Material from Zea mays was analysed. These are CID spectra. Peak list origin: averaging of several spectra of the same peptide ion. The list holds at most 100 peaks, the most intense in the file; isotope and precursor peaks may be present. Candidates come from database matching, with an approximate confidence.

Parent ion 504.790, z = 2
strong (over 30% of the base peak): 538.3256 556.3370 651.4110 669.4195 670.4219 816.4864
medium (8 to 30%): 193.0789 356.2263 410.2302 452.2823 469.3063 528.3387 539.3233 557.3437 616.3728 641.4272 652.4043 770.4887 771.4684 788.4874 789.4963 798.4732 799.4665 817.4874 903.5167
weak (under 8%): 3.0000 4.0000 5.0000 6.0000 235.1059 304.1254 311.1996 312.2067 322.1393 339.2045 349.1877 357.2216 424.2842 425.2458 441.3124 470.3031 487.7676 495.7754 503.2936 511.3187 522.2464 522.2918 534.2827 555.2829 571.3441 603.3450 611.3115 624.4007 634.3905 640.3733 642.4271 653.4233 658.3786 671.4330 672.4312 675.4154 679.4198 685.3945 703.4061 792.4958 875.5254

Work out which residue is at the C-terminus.
S = serine.

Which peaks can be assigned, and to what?
m/z 193.0789: y2 +SS
m/z 356.2263: b3 +KNI
m/z 469.3063: b4 +L
m/z 556.3370: b5 +S
m/z 669.4195: b6 +I
m/z 816.4864: b7 +F
m/z 903.5167: b8 +S
m/z 322.1393: y3-H2O
m/z 522.2464: y5-H2O
m/z 452.2823: b4-NH3
m/z 538.3256: b5-H2O
m/z 651.4110: b6-H2O
m/z 798.4732: b7-H2O
m/z 799.4665: b7-NH3
m/z 441.3124: a4
m/z 528.3387: a5
m/z 641.4272: a6
m/z 788.4874: a7
m/z 875.5254: a8
m/z 495.7754: precursor-H2O^2
m/z 235.1059: int FS
m/z 470.3031: b4 M+1
m/z 539.3233: b5-H2O M+1
m/z 557.3437: b5 M+1
m/z 642.4271: a6 M+1
m/z 652.4043: b6-H2O M+1
m/z 670.4219: b6 M+1
m/z 671.4330: b6 M+2
m/z 672.4312: b6 M+3
m/z 789.4963: a7 M+1
m/z 817.4874: b7 M+1

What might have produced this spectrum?
KNILSIFSS
Match confidence: 99%

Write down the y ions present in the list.
y2.